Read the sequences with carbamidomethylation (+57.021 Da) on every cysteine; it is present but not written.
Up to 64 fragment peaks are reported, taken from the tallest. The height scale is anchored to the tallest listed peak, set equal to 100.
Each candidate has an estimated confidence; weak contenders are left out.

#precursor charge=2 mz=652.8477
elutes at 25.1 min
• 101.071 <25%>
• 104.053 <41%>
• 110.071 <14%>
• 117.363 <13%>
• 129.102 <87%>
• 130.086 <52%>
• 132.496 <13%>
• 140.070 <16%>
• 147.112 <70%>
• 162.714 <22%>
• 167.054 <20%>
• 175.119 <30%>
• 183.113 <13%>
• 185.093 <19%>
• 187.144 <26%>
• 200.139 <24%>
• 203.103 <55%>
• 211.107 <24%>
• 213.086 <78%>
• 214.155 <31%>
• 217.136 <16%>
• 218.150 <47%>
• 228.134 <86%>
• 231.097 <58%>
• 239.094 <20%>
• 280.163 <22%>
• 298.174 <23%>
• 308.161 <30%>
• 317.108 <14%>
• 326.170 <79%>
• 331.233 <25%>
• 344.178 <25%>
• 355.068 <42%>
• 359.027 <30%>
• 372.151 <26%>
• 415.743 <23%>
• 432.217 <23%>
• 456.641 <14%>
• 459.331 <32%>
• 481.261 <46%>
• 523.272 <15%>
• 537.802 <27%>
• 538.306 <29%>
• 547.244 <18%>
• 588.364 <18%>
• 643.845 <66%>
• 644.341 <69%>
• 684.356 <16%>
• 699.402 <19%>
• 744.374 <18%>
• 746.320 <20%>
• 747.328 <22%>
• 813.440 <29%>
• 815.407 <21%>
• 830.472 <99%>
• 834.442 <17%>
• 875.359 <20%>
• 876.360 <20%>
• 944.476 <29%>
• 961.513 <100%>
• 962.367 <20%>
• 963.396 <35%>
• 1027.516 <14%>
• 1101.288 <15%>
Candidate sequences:
  ETIMNQEKLAK [99%]
PTMs: none; Molecular formula: C55H97N15O19S; Cleavages seen: 8 of 10; Protein match: Transcription factor BTF3 (BTF3, P20290); Protein positions: 47-57; Measured neutral mass: 1303.681 Da
Assignments: 101.071 imm(Q); 104.053 imm(M); 129.102 y1-H2O; 130.086 y1-NH3; 147.112 y1; 200.139 y2-H2O; 203.103 a2; 213.086 b2-H2O; 218.150 y2; 231.097 b2; 326.170 b3-H2O; 331.233 y3; 344.178 b3; 372.151 NQE internal; 415.743 y7++; 459.331 y4; 481.261 y8++; 537.802 y9++; 538.306 y9++ isotope; 588.364 y5; 643.845 p-H2O++; 644.341 p-NH3++; 699.402 y6-NH3; 813.440 y7-NH3; 830.472 y7; 944.476 y8-NH3; 961.513 y8

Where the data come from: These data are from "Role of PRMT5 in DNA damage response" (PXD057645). organism=Homo sapiens. Experimental condition: treatment: untreated. Proteins were subjected to digestion with trypsin. These are HCD spectra acquired on Orbitrap Exploris 240.